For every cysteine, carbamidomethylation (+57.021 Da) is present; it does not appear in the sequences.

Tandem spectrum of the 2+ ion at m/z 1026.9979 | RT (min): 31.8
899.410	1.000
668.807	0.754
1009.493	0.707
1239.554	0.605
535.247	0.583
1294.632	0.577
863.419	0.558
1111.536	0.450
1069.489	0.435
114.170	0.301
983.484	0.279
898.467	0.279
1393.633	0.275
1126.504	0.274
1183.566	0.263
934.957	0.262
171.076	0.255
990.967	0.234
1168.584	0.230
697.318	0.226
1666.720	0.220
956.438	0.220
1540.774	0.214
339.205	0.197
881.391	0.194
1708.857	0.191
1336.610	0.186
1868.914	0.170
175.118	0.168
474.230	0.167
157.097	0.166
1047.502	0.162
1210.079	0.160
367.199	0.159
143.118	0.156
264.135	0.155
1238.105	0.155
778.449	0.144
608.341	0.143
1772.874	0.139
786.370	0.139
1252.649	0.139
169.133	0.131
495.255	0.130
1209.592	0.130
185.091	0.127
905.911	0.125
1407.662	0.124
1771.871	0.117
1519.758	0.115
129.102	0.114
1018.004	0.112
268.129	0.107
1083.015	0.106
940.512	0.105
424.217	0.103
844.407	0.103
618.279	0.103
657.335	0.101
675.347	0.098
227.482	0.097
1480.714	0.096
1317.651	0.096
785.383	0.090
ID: SPPGPHYETTQQLEALER
Confidence: very likely, 90%
Modifications: none
Precursor mass error: -4.9 ppm
Bonds covered: 6 of 17
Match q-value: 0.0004
Source protein: Laminin subunit alpha-5 (LAMA5, A0A3Q1MA79)
Residues: 2212-2229
Organism: Bos taurus
Neutral mass: 2051.981 Da
Ion assignments:
a2+	157.10
y1+	175.12
b2+	185.09
b3-H2O+	264.14
y16++	934.96
y17++	983.48
precursor-H2O++	1018.00
y11+	1317.65
y12+	1480.71
y15+	1771.87
y15+ isotope	1772.87
y16+	1868.91

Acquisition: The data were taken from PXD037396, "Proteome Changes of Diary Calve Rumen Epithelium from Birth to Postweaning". The sample analysed here came from Bos taurus. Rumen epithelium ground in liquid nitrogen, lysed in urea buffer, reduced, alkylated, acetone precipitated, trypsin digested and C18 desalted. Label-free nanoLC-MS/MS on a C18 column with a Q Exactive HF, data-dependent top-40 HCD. The sample: strain: Holstein; material: rumen epithelium. Proteolysis: trypsin. Instrument = Q Exactive HF; fragmentation = HCD.